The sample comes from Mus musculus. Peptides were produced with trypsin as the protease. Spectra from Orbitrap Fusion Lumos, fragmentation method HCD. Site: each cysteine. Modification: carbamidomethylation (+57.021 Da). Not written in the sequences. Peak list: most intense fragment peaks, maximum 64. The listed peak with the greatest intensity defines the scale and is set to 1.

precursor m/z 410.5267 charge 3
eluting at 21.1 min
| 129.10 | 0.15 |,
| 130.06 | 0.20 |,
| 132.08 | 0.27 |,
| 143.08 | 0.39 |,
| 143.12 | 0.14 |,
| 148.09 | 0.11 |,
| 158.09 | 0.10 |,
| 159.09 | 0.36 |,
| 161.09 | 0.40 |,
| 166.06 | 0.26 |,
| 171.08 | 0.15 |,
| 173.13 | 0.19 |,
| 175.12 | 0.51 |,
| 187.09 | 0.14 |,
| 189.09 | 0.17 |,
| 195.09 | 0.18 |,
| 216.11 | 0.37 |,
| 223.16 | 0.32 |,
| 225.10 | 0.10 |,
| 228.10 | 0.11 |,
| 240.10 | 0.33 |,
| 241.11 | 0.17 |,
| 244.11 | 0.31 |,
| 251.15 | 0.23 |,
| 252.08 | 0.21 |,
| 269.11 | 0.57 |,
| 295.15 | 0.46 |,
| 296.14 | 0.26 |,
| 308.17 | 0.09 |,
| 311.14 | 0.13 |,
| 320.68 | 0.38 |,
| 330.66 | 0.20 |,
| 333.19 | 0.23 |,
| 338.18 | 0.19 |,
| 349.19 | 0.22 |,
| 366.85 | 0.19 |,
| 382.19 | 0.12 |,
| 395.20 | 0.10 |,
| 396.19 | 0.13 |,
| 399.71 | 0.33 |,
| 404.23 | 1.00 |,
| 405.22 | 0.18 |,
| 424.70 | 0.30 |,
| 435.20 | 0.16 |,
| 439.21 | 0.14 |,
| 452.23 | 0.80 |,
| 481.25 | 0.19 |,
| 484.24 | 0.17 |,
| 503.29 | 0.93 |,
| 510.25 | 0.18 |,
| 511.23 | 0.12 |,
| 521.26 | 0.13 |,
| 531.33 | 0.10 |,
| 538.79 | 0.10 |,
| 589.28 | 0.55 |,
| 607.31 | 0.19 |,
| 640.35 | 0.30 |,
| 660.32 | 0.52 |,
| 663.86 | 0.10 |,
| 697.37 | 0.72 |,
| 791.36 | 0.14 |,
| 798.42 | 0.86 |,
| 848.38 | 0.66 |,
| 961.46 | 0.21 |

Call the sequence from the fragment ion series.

For the precursor at m/z 410.5267 in charge state 3+, the neutral mass is 1228.558 Da.

From the C-terminus, the y series, with water plus one proton (19.018) as its origin:
y1 175.12: +156.10 = R
y2 338.18: +163.06 = Y
y3 452.23: +114.05 = N
y4 589.28: +137.05 = H
y5 660.32: +71.04 = A
y6 791.36: +131.04 = M
y7 848.38: +57.02 = G
y8 961.46: +113.08 = L/I
Subtracting the last y ion from MH+: 268.11 = possibly H + M

b-ion series, N-terminus onward, starting at 1.007 (a proton):
b2 269.11: +268.10 = possibly H + M
b3 382.19: +113.08 = L/I
b4 439.21: +57.02 = G

Together the steps give (268.10 Da)LGMAHNYR, with each open stretch written as its mass. Read L as L or I.

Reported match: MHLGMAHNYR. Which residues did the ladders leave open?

268.10 Da is MH, whose residues add up to 268.099.
Calculated mass 1228.559 Da; observed 1228.558 Da.

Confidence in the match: 99%
Fragment annotation: 175.12 -> y1; 338.18 -> y2; 452.23 -> y3; 589.28 -> y4; 295.15 -> y4++; 660.32 -> y5; 330.66 -> y5++; 791.36 -> y6; 396.19 -> y6++; 848.38 -> y7; 424.70 -> y7++; 961.46 -> y8; 366.85 -> y9+++; 269.11 -> b2; 382.19 -> b3; 439.21 -> b4; 158.09 -> y1-NH3; 435.20 -> y3-NH3; 241.11 -> a2; 308.17 -> internal-HLG